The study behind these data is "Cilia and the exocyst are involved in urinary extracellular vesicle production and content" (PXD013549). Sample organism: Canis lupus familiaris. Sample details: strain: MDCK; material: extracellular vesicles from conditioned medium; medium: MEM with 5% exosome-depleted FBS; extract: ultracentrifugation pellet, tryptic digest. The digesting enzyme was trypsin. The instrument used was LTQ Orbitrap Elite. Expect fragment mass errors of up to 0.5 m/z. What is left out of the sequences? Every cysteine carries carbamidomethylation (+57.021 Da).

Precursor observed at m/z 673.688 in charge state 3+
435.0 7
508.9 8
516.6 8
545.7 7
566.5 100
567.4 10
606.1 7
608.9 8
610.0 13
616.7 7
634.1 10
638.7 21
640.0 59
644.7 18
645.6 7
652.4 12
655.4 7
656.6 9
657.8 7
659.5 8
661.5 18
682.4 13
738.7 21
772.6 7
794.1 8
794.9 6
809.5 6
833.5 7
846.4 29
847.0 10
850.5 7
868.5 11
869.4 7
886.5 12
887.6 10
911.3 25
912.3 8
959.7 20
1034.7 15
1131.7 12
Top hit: TPESQLFSIEDIQEVRK
Assignment confidence: confident, 99%
Modified residues: none; Formula: C88H143N23O31; Share of listed intensity explained: 51%; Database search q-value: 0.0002; Precursor neutral mass: 2018.042 Da
What each peak is:
ion	m/z
y(8)++	508.9
b(10)++	566.5
y(10)++	608.9
y(16)+++	640.0
b(6)	656.6
y(5)	659.5
y(11)++	682.4
y(6)	772.6
y(13)-H2O++	794.1
b(14)++	809.5
y(14)++	846.4
y(15)++	911.3
y(16)++	959.7